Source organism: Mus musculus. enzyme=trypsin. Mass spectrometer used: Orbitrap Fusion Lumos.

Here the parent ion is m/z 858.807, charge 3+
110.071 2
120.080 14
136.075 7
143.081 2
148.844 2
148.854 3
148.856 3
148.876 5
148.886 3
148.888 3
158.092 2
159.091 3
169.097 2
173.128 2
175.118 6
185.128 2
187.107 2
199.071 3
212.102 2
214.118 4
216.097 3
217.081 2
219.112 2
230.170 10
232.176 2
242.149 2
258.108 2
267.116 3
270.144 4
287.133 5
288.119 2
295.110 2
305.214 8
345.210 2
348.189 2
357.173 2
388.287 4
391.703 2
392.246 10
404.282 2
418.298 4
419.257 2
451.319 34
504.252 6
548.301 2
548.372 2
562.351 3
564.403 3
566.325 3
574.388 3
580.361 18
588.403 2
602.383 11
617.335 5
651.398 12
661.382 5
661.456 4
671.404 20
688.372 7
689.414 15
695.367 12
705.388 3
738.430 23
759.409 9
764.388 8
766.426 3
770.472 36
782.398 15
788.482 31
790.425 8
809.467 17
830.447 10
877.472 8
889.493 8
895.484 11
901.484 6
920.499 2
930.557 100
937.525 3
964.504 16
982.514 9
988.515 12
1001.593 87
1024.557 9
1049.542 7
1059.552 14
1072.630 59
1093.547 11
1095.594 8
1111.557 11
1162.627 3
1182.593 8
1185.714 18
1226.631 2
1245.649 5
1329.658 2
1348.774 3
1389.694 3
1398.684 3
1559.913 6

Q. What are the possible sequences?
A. {"[+304.2071]-SPISVAAAAIYMASQASAEK[+304.2071]": "99%"}

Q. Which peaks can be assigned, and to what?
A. immonium Y 136.075, int. AA 143.081, int. SV-H2O 169.097, int. AI 185.128, int. SV 187.107, int. AAA 214.118, int. SQ 216.097, int. VAA 242.149, int. YM-CO 267.116, int. ASQ 287.133, int. SAE 288.119, int. YM 295.110, intact tag 305.214, int. AIY 348.189, b1 392.246, y1 451.319, y8²⁺ 548.301, y2-H2O 562.351, a3 574.388, y2 580.361, b3 602.383, y3 651.398, b4-H2O 671.404, b4 689.414, y4 738.430, b5-H2O 770.472, b5 788.482, y5 809.467, y6-NH3 920.499, b7 930.557, y6 937.525, b8 1001.593, y7 1024.557, b9 1072.630, y8 1095.594, b10 1185.714, y9 1226.631, b11 1348.774, y10 1389.694
Probable second peptide in the scan: [+304.2071]-DQLEVVQEAVLPADIMFSLR [z=3] - y1 175.118, b3 661.382, y6 766.426, b4 790.425, b5 889.493, y9 1049.542, y10 1162.627